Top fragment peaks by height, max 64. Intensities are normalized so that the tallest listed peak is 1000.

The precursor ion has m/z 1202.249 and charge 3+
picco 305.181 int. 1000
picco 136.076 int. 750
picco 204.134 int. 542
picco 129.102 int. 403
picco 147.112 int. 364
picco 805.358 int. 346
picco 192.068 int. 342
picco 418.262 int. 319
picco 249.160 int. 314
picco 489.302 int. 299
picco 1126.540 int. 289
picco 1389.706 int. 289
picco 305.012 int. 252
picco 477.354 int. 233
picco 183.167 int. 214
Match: YLGDQIDIHAGGQDLTFPHHENEIAQSEALTGK - probable
Elemental formula: C157H238N44O54
Matched intensity: 83%
Backbone bonds with an ion: 8 of 32
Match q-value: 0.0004
Protein match: Cysteine--tRNA ligase (cysS, Q06752)
Precursor neutral mass: 3603.725 Da
Peak assignments:
305.181	y3
136.076	Y immonium
204.134	y2
129.102	y1-H2O
147.112	y1
805.358	b7
418.262	y4
249.160	a2
489.302	y5
1126.540	b10
1389.706	y13

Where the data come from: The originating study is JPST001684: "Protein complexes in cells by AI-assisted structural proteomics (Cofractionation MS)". Organism: Bacillus subtilis subsp. subtilis str. 168. Proteins were cut into peptides with trypsin. Spectra from Q Exactive.